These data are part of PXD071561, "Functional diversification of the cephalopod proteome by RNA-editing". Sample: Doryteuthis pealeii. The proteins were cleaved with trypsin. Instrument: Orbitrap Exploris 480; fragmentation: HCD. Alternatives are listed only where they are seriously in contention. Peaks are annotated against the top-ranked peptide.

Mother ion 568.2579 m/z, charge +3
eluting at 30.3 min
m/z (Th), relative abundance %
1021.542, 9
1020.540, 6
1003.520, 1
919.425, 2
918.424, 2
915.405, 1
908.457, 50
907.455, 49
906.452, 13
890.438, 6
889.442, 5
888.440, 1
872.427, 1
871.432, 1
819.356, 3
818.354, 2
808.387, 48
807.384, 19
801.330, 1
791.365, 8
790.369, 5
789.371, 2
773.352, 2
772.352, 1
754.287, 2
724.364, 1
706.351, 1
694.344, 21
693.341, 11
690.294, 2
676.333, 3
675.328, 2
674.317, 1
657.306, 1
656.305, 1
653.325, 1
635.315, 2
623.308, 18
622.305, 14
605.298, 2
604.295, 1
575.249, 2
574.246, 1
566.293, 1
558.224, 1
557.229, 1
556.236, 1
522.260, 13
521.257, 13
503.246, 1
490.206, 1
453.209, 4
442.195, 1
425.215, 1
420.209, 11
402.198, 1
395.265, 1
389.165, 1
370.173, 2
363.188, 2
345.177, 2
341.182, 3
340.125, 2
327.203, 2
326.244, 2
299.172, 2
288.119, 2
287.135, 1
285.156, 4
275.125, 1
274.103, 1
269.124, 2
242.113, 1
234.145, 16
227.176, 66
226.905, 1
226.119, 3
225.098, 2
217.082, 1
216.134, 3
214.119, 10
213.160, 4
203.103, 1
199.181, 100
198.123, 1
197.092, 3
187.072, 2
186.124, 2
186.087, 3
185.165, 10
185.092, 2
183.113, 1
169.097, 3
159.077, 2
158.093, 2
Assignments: no ion series assigned
Rank 1: no reliable match
Precursor neutral mass: 1701.752 Da